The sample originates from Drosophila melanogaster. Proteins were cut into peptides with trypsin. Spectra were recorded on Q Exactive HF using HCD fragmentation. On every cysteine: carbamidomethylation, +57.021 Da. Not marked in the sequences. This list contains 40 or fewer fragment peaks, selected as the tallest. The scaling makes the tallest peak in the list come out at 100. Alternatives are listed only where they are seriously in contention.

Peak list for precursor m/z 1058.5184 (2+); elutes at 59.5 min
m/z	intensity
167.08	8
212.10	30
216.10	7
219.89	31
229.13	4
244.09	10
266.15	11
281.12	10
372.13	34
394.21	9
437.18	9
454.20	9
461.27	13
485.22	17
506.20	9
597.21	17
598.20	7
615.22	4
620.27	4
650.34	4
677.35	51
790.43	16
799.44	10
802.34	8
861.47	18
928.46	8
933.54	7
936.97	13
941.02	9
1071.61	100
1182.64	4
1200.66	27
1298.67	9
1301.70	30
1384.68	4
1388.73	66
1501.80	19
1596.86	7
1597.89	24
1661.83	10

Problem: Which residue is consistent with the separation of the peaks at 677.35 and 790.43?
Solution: Gap 113.08: leucine or isoleucine (L/I), residue mass 113.08.

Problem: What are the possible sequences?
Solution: ENPNCLSTEPLAISENSLK (prob. 99%)

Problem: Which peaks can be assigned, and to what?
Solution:
mz,ion
212.10,internal NP
216.10,a2
244.09,b2
372.13,internal PNC
437.18,b4-H2O
461.27,y4
485.22,internal PNCL
597.21,b5-H2O
598.20,b5-NH3
615.22,b5
677.35,y6
790.43,y7
861.47,y8
928.46,y17-NH3++
936.97,y17++
1071.61,y10
1182.64,y11-H2O
1200.66,y11
1301.70,y12
1388.73,y13
1501.80,y14
1661.83,y15

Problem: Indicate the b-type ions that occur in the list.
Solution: b2 and b5.

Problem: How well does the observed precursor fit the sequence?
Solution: +3.2 ppm, based on a calculated m/z of 1058.5150.